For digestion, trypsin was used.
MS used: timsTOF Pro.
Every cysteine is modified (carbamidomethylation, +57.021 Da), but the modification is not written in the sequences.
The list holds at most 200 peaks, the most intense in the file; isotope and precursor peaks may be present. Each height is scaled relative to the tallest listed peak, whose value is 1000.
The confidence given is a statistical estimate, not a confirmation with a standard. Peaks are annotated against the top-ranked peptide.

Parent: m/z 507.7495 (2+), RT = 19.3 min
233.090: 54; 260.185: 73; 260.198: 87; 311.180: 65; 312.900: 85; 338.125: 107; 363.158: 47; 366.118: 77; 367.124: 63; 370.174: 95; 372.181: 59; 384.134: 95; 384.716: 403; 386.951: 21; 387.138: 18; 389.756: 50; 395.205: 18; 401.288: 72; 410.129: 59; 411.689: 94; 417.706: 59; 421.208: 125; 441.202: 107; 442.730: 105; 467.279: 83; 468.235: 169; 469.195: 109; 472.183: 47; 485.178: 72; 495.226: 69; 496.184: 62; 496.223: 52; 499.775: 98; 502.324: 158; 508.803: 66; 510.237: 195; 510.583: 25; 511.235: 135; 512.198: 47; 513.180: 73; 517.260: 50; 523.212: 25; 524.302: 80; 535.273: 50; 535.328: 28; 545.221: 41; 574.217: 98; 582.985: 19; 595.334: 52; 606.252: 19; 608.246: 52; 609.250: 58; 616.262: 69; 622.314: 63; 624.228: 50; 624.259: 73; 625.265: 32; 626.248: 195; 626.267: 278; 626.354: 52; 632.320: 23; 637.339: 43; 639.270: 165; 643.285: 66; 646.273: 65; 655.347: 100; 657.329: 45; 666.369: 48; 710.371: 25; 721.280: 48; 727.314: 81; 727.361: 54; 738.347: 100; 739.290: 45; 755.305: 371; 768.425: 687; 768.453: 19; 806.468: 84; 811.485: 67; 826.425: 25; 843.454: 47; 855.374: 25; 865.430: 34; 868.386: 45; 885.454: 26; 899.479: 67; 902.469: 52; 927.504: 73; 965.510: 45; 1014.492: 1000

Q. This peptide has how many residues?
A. The peptide has 8 residues.

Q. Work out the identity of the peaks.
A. 260.198 y2; 502.324 y4; 768.425 y6; 384.716 y6^2; 384.134 b3; 513.180 b4; 626.267 b5; 755.305 b6; 868.386 b7; 608.246 b5-H2O; 485.178 a4; 727.314 a6; 1014.492 prec

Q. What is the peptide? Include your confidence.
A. MDHEIELK (95%)

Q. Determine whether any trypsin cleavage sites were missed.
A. Zero missed sites.

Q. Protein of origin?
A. Triphosphate tunnel metalloenzyme family protein (CCNA_03637, A0A0H3CDM4), residues 19 to 26.

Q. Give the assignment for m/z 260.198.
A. mz=260.198; ion=y2; description=the last 2 residues (LK), charge 1+